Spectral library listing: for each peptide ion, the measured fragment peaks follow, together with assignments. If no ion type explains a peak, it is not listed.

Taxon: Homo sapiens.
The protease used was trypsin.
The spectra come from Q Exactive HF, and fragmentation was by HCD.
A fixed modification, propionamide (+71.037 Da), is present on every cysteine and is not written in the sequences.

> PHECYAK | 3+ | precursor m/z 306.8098
70.066 58 imm P
84.045 30 imm E-H2O
84.081 79 imm K-NH3
101.108 5 imm K
102.056 25 imm E
110.072 25 imm H
129.103 68 y1-H2O
130.087 44 y1-NH3
136.076 100 imm Y
147.113 52 y1
200.139 6 y2-H2O
207.125 4 a2
218.150 31 y2
235.119 66 b2
267.109 3 internal-HE
364.162 11 b3
381.214 7 y3
538.208 5 b4
Reliability: 95%